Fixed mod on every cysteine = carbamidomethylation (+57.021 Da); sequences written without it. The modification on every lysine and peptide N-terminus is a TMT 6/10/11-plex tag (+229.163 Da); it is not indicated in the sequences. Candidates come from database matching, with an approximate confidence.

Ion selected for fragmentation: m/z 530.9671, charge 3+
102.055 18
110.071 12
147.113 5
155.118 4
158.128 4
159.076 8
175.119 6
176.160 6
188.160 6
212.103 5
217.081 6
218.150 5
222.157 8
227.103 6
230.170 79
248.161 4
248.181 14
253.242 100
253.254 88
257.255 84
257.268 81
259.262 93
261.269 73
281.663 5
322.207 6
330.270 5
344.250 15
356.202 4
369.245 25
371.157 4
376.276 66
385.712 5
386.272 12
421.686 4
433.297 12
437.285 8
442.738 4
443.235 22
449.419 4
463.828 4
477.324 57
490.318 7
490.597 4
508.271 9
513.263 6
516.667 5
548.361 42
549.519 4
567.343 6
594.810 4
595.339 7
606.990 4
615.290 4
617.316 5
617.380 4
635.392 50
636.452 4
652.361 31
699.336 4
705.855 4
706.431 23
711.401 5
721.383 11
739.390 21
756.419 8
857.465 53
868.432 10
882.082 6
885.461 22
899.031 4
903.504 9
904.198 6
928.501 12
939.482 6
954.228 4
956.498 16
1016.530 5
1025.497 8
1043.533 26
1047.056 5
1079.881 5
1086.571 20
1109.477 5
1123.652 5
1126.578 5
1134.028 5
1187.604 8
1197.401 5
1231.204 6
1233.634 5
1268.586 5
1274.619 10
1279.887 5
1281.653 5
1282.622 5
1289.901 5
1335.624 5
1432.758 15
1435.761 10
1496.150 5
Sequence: RPEGSEASATK
Match confidence: confident
Calculated monoisotopic mass: 1589.8779 Da; Matched intensity: 38%; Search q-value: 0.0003; Protein match: dolichyl-diphosphooligosaccharide--protein glycotransferase (MGAL_10B040928, A0A8B6GD52); Observed mass: 1589.879 Da; Residues whose order the peaks leave open: P2-S5
Fragment ions: 376.276 -> y1, 477.324 -> y2, 548.361 -> y3, 635.392 -> y4, 706.431 -> y5, 386.272 -> b1, 756.419 -> b5, 885.461 -> b6, 443.235 -> b6(2+), 956.498 -> b7, 1043.533 -> b8, 617.380 -> y4-H2O, 1187.604 -> y10-H2O, 595.339 -> b3-NH3, 652.361 -> b4-NH3, 739.390 -> b5-NH3, 868.432 -> b6-NH3, 939.482 -> b7-NH3, 513.263 -> b8-H2O(2+), 857.465 -> a6, 928.501 -> a7, 371.157 -> int(PEGS), 102.055 -> Imm-E, 230.170 -> cleaved tag

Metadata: Sample origin: Mytilus galloprovincialis. The proteins were cleaved with trypsin. Acquired on LTQ Orbitrap Elite.